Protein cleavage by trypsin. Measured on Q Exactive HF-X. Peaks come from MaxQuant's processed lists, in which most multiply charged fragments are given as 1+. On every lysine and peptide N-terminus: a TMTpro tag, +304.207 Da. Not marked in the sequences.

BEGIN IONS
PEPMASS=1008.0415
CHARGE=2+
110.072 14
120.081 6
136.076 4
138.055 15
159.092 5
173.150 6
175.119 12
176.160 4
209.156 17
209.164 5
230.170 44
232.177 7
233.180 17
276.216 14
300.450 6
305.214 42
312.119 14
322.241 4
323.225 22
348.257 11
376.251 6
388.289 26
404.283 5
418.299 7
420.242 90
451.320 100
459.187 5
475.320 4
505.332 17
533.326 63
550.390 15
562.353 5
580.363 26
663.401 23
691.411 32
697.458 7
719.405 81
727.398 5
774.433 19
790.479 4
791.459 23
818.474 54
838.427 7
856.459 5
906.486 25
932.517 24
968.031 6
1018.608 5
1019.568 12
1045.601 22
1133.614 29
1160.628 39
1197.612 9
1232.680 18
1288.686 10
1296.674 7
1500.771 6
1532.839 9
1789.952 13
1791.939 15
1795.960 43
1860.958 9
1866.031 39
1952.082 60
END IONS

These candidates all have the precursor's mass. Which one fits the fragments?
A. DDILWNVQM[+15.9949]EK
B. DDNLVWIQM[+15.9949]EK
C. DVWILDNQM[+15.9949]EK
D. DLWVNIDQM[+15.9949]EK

Best fit: D
b and y ions matched to peaks: 6 for A, 6 for B, 8 for C and 13 for D.

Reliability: almost certain, 99%
Peak assignments: 159.092 (imm(W)) | 305.214 (intact tag) | 420.242 (b1) | 451.320 (y1) | 505.332 (a2) | 533.326 (b2) | 562.353 (y2-H2O) | 580.363 (y2) | 663.401 (y3-CH4SO) | 691.411 (a3) | 719.405 (b3) | 727.398 (y3) | 790.479 (a4) | 791.459 (y4-CH4SO) | 818.474 (b4) | 838.427 (y4-NH3) | 906.486 (y5-CH4SO) | 932.517 (b5) | 1019.568 (y6-CH4SO) | 1045.601 (b6) | 1133.614 (y7-CH4SO) | 1160.628 (b7) | 1197.612 (y7) | 1232.680 (y8-CH4SO) | 1288.686 (b8) | 1296.674 (y8) | 1500.771 (b10-CH4SO)